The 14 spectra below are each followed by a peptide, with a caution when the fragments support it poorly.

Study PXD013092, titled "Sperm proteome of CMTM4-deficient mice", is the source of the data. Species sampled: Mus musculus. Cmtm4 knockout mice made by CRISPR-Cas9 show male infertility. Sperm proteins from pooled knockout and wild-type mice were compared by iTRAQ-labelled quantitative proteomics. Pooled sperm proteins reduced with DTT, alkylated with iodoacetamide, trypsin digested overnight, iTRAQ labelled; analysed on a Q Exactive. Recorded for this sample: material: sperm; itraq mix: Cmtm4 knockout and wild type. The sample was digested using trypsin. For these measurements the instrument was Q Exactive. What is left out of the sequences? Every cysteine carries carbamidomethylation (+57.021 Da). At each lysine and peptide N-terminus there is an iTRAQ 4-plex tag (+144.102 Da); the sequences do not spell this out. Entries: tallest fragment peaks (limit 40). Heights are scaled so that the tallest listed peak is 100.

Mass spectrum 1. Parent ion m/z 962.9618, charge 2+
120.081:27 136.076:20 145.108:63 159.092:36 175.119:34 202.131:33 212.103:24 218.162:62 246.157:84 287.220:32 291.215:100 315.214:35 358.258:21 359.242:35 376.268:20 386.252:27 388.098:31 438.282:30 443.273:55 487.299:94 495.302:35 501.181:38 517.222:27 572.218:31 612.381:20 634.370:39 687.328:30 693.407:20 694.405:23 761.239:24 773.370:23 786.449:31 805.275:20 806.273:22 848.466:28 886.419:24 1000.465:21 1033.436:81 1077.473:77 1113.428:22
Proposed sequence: TIQFVDWCPTGFK, carrying a calcium ion in place of two protons (+37.947 Da) at an undetermined site [90%]
Fragment annotation:
- 120.08: immonium F
- 145.11: cleaved tag
- 159.09: immonium W
- 218.16: a_1
- 246.16: b_1
- 291.22: y_1
- 359.24: b_2
- 438.28: y_2
- 487.30: b_3
- 495.30: y_3
- 634.37: b_4
- 693.41: y_5
- 886.42: b_6

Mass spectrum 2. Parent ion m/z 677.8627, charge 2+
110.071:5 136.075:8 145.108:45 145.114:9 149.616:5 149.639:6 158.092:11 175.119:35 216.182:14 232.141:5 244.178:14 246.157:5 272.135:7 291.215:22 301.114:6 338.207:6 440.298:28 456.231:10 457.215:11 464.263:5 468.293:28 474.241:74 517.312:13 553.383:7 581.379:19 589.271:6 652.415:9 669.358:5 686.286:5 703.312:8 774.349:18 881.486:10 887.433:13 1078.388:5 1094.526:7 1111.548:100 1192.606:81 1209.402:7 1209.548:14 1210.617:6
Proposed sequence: VE(-h2o)IIANDQGNR [90%]
Matched intensity: 71% | Bond coverage: 7 of 10
Fragment annotation:
- 145.11: cleaved tag
- 158.09: y_1-NH3
- 175.12: y_1
- 216.18: a_1
- 244.18: b_1
- 272.14: y_2-NH3
- 301.11: internal-AND
- 338.21: internal-E(-h2o)II
- 440.30: a_3
- 456.23: y_4-H2O
- 457.22: y_4-NH3
- 468.29: b_3
- 474.24: y_4
- 553.38: a_4
- 581.38: b_4
- 589.27: y_5
- 652.42: b_5
- 686.29: y_6-NH3
- 703.31: y_6
- 774.35: y_7
- 881.49: b_7
- 887.43: y_8
- 1094.53: y_10-NH3
- 1111.55: y_10

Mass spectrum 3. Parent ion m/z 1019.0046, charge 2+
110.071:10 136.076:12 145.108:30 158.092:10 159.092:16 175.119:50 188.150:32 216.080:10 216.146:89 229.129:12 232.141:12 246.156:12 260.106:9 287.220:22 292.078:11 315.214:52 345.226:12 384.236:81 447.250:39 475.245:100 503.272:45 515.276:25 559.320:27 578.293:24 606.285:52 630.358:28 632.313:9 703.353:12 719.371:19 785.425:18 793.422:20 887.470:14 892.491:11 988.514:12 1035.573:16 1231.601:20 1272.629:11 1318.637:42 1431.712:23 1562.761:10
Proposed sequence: AVCMLSNT(fo)TAIAEAWAR [65%]; else AVCMLS(fo)NTTAIAEAWAR [15%]; else AVCMLSNTT(fo)AIAEAWAR [10%]
These differ only in where the modification sits.
Fragment annotation, assuming the first:
- 145.11: cleaved tag
- 158.09: y_1-NH3
- 159.09: immonium W
- 175.12: y_1
- 188.15: a_1
- 216.15: b_1
- 229.13: y_2-NH3
- 246.16: y_2
- 260.11: internal-VC
- 287.22: a_2
- 292.08: internal-CM
- 315.21: b_2
- 447.25: a_3
- 475.25: b_3
- 503.27: y_4
- 578.29: a_4
- 606.29: b_4
- 632.31: y_5
- 703.35: y_6
- 719.37: b_5
- 887.47: y_8
- 988.51: y_9
- 1231.60: y_11
- 1318.64: y_12
- 1431.71: y_13
- 1562.76: y_14

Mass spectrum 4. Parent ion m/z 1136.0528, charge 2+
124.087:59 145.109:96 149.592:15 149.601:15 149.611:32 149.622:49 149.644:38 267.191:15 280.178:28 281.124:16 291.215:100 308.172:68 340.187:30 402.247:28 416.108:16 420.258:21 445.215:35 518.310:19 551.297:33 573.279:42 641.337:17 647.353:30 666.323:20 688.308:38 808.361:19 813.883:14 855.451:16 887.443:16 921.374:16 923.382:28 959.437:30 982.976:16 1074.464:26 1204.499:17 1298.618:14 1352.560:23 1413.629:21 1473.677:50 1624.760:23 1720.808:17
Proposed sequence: YPIEHGIITNWDDMEK with a sodium ion in place of a proton (+21.982 Da); the site is not settled [90%]
Fragment annotation:
- 145.11: cleaved tag
- 280.18: a_1
- 291.22: y_1
- 308.17: b_1
- 340.19: internal-PIE
- 402.25: y_2-H2O
- 420.26: y_2
- 518.31: b_3
- 551.30: y_3
- 647.35: b_4
- 688.31: y_4
- 1204.50: y_8
- 1624.76: y_12
- 1720.81: b_13

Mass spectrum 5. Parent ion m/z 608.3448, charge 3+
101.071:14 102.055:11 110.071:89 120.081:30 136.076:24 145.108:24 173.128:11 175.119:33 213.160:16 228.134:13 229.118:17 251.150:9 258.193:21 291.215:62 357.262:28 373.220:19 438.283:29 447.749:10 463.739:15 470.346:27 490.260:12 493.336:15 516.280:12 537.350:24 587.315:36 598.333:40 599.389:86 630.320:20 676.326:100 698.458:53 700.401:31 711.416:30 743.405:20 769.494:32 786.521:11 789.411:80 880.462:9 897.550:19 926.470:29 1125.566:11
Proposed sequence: LVLEVAQHLGES(fo)TVR [60%]; else LVLEVAQHLGEST(fo)VR [25%]
These differ only in where the modification sits.
Fragment annotation, assuming the first:
- 101.07: immonium Q
- 102.06: immonium E
- 110.07: immonium H
- 145.11: cleaved tag
- 175.12: y_1
- 213.16: internal-VL
- 229.12: internal-EV
- 251.15: internal-HL
- 258.19: b_1
- 357.26: b_2
- 463.74: y_8++
- 470.35: b_3
- 490.26: y_4
- 599.39: b_4
- 676.33: y_6
- 698.46: b_5
- 769.49: b_6
- 789.41: y_7
- 897.55: b_7
- 926.47: y_8
- 1125.57: y_10

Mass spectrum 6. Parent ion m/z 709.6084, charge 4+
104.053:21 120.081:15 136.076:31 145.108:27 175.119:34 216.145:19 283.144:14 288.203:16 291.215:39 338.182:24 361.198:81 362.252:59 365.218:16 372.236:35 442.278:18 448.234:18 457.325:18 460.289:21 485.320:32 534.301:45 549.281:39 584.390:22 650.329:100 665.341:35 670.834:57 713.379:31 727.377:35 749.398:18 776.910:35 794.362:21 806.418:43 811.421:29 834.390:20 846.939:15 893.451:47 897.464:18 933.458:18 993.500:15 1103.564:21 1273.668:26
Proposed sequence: LTTPTYGDLN(-nh3)HLVSATMSGVTTCLR [70%]
Fragment annotation:
- 104.05: immonium M
- 136.08: immonium Y
- 145.11: cleaved tag
- 175.12: y_1
- 288.20: y_2
- 442.28: b_3-H2O
- 448.23: y_3
- 460.29: b_3
- 549.28: y_4
- 650.33: y_5
- 670.83: b_11++
- 727.38: b_12++
- 749.40: y_6
- 776.91: b_13++
- 806.42: y_7
- 811.42: b_14-H2O++
- 846.94: b_15-H2O++
- 893.45: y_8
- 897.46: b_16-H2O++
- 993.50: b_8

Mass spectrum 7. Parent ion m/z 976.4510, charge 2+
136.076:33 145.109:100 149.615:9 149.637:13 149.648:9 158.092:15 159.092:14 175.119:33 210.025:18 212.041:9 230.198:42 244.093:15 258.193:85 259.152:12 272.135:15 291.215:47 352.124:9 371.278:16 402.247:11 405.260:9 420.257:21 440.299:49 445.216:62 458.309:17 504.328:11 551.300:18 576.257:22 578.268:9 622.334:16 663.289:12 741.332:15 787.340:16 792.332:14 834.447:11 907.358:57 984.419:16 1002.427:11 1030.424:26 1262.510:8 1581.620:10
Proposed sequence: LISWYDNEYGYS(fo)NR [35%]
Fragment annotation:
- 136.08: immonium Y
- 145.11: cleaved tag
- 158.09: y_1-NH3
- 159.09: immonium W
- 175.12: y_1
- 230.20: a_1
- 258.19: b_1
- 272.14: y_2-NH3
- 371.28: b_2
- 440.30: b_3-H2O
- 458.31: b_3
- 787.34: y_6
- 1030.42: y_8
- 1581.62: y_12

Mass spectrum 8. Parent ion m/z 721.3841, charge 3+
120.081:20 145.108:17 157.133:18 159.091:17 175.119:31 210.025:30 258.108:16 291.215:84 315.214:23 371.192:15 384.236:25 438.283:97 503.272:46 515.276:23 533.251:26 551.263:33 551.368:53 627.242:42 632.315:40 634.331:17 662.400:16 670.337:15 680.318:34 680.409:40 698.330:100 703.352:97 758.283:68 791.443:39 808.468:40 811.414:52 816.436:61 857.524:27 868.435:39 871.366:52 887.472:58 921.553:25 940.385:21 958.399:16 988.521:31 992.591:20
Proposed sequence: MSSTFIGNSTAIQELFK [60%]; else M(ox)ASTFIGNSTAIQELFK [20%]; else M(ox)SATFIGNSTAIQELFK [10%]
More than one sequence is compatible with the scan.
Fragment annotation, assuming the first:
- 120.08: immonium F
- 145.11: cleaved tag
- 258.11: internal-QE
- 291.22: y_1
- 371.19: internal-IQE
- 438.28: y_2
- 533.25: b_4-H2O
- 551.26: b_4
- 551.37: y_3
- 662.40: y_4-H2O
- 670.34: a_5
- 680.32: b_5-H2O
- 680.41: y_4
- 698.33: b_5
- 791.44: y_5-NH3
- 808.47: y_5
- 811.41: b_6
- 868.44: b_7
- 921.55: y_6
- 992.59: y_7

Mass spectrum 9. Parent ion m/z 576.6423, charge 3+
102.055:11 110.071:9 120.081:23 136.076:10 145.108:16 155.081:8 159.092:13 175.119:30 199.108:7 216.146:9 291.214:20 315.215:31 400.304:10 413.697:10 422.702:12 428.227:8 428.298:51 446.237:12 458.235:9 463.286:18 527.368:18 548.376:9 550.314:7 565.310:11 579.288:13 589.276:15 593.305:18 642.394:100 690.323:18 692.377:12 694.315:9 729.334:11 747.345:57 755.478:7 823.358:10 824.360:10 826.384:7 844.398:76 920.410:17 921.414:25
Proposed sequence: AVLVDLEPGTMD(-h2o)SVR [45%]; else AVLVDLEPGTMDS(-h2o)VR [40%]
These differ only in where the modification sits.
Fragment annotation, assuming the first:
- 102.06: immonium E
- 145.11: cleaved tag
- 155.08: internal-PG
- 175.12: y_1
- 216.15: b_1
- 315.22: b_2
- 400.30: a_3
- 413.70: y_8-H2O++
- 422.70: y_8++
- 428.30: b_3
- 458.24: y_4
- 527.37: b_4
- 589.28: y_5
- 642.39: b_5
- 690.32: y_6
- 729.33: y_7-H2O
- 747.35: y_7
- 755.48: b_6
- 826.38: y_8-H2O
- 844.40: y_8

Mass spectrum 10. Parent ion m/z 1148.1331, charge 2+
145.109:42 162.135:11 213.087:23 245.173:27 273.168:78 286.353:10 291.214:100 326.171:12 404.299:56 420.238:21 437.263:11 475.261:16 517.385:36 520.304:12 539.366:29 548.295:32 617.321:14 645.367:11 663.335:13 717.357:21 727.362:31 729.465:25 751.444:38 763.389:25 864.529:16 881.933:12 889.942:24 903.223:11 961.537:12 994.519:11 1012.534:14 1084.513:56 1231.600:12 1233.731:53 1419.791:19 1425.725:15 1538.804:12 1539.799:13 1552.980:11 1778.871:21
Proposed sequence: QFQSQLADLQQLPDILK and a sodium ion in place of a proton (+21.982 Da), position not fixed by the fragments [90%]
Fragment annotation:
- 145.11: cleaved tag
- 245.17: a_1
- 273.17: b_1
- 291.21: y_1
- 404.30: y_2
- 420.24: b_2
- 517.39: y_3
- 520.30: a_3
- 548.30: b_3
- 617.32: b_4-H2O
- 751.44: y_5
- 763.39: b_5
- 864.53: y_6
- 1233.73: y_9
- 1419.79: y_11
- 1778.87: b_14

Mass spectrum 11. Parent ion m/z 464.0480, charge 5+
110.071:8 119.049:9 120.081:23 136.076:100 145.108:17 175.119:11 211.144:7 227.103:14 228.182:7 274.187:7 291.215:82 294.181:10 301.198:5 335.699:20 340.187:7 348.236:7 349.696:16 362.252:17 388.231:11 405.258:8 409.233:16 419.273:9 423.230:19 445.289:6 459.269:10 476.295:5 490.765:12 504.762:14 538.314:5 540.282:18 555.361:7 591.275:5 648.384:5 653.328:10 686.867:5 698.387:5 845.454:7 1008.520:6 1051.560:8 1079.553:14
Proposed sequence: unassigned

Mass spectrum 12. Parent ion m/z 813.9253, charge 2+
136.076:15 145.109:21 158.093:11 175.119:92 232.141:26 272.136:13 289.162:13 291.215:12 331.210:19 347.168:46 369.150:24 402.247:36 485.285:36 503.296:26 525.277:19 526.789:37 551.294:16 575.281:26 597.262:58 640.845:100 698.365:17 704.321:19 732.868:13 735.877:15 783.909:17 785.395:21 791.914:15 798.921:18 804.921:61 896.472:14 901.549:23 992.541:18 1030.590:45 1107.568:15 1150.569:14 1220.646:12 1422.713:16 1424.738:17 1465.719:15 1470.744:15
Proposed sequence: SDIDEIVLVGGSTR plus a sodium ion in place of a proton (+21.982 Da), site not determined [40%]
Fragment annotation:
- 145.11: cleaved tag
- 158.09: y_1-NH3
- 175.12: y_1
- 232.14: b_1
- 369.15: b_2
- 597.26: b_4
- 698.37: y_13++
- 804.92: parent-H2O++
- 901.55: y_9
- 1030.59: y_10

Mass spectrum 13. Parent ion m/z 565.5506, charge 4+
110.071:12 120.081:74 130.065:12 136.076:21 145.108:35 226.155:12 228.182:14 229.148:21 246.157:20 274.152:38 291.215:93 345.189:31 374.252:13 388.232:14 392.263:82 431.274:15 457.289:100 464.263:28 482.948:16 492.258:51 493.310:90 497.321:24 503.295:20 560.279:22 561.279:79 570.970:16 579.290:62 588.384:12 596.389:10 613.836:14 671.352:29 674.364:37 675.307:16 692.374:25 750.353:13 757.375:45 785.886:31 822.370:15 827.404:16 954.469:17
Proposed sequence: EAFSLFDKDGDGT(-h2o)ITTK [75%]
Fragment annotation:
- 120.08: immonium F
- 145.11: cleaved tag
- 246.16: a_1
- 274.15: b_1
- 291.22: y_1
- 345.19: b_2
- 374.25: y_2-H2O
- 388.23: internal-DK
- 392.26: y_2
- 464.26: a_3
- 492.26: b_3
- 493.31: y_3
- 560.28: internal-DKDG
- 561.28: b_4-H2O
- 579.29: b_4
- 588.38: y_4-H2O
- 613.84: b_8++
- 671.35: b_9++
- 674.36: b_5-H2O
- 692.37: b_5
- 757.38: b_11++
- 785.89: b_12++
- 827.40: b_13++
- 954.47: b_7

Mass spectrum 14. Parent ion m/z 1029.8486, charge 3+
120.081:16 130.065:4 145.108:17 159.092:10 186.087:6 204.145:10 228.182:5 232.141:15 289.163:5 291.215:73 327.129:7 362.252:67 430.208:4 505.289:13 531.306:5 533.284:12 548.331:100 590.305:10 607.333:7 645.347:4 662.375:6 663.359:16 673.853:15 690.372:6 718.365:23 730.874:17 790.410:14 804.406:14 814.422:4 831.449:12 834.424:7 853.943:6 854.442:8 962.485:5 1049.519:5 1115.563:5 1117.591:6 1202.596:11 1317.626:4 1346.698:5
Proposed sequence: SGPFGQIFRPDNFVFGQSGAGNN(deam)WAK [60%]; else SGPFGQIFRPDNFVFGQSGAGN(deam)NWAK [35%]
These differ only in where the modification sits.
Fragment annotation, assuming the first:
- 120.08: immonium F
- 145.11: cleaved tag
- 159.09: immonium W
- 186.09: internal-GQ
- 204.15: a_1
- 232.14: b_1
- 289.16: b_2
- 291.22: y_1
- 327.13: internal-PDN
- 362.25: y_2
- 430.21: internal-PFGQ
- 505.29: a_4
- 531.31: y_3-NH3
- 533.28: b_4
- 548.33: y_3
- 590.31: b_5
- 607.33: b_10-H2O++
- 645.35: y_4-H2O
- 663.36: y_4
- 673.85: b_11++
- 690.37: a_6
- 718.37: b_6
- 730.87: b_12++
- 804.41: b_13++
- 814.42: b_7-NH3
- 831.45: b_7
- 834.42: y_6
- 853.94: b_14++
- 854.44: b_14++ isotope
- 962.49: y_8
- 1049.52: y_9
- 1117.59: b_9-NH3
- 1346.70: b_11